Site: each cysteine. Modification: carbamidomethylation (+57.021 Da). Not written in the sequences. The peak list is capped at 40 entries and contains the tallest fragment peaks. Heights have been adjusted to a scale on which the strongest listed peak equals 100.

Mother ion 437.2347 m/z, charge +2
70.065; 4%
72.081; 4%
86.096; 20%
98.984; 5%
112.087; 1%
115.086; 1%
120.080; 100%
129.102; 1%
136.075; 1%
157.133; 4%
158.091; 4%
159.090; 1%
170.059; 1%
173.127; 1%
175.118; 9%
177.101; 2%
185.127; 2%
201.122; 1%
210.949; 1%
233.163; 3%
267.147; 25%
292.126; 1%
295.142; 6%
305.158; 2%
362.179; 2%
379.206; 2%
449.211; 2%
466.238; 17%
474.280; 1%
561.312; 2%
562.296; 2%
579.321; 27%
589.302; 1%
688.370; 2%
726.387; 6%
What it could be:
#1 FFLSGFR (99%)
Modified residues: none; Theoretical neutral mass: 872.4545 Da; Precursor error: +0.4 ppm; Matched intensity: 87%; Cleavages seen: 5 of 6; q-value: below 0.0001
Fragment ions: 175.118 = y1 | 379.206 = y3 | 466.238 = y4 | 579.321 = y5 | 726.387 = y6 | 295.142 = b2 | 158.091 = y1-NH3 | 305.158 = y2-NH3 | 362.179 = y3-NH3 | 449.211 = y4-NH3 | 561.312 = y5-H2O | 562.296 = y5-NH3 | 267.147 = a2 | 173.127 = int(LS-CO) | 201.122 = int(LS) | 292.126 = int(SGF) | 86.096 = L/I immonium | 112.087 = R-NH3 immonium | 120.080 = F immonium

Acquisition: Sample: Phaeodactylum tricornutum. Experimental condition: material: cells. Digestion: trypsin. The experiment used Q Exactive Plus as its mass spectrometer.